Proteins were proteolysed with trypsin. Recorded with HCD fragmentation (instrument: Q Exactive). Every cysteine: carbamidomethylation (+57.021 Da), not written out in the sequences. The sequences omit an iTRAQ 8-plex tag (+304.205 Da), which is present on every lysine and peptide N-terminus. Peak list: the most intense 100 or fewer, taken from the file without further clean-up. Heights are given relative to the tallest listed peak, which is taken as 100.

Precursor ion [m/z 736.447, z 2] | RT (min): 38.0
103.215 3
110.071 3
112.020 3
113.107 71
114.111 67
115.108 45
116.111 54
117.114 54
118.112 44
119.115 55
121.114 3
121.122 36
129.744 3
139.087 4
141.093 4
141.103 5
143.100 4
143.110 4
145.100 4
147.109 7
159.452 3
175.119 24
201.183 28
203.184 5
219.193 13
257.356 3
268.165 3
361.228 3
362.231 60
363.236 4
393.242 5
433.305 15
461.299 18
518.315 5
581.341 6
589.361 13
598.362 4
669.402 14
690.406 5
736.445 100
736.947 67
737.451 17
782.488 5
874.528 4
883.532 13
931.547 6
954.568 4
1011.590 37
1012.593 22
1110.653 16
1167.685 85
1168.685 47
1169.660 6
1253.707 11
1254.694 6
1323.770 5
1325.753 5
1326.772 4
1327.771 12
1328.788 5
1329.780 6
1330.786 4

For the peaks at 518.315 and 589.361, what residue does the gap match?
Difference 71.046, in line with alanine (A) (residue mass 71.037).

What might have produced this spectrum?
GVGATIAGPLGVR
Conf.: near certain, 99%

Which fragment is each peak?
reporter ion at 113.107, reporter ion at 114.111, reporter ion at 115.108, reporter ion at 116.111, reporter ion at 117.114, reporter ion at 118.112, reporter ion at 119.115, reporter ion at 121.114, reporter ion at 121.122, y1 at 175.119, int. GPL at 268.165, b1 at 362.231, b1 isotope at 363.236, a2 at 433.305, b2 at 461.299, b3 at 518.315, y6-NH3 at 581.341, b4 at 589.361, y6 at 598.362, y7 at 669.402, b5 at 690.406, precursor++ at 736.445, precursor++ isotope at 736.947, precursor++ 2nd isotope at 737.451, y8 at 782.488, b7 at 874.528, y9 at 883.532, b8 at 931.547, y10 at 954.568, y11 at 1011.590, y11 isotope at 1012.593, y12 at 1110.653

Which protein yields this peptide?
ILEI/PANDER domain-containing protein (PCOR1329_LOCUS7546, A0ABN9PZY6, Prorocentrum cordatum), residues 306 to 318.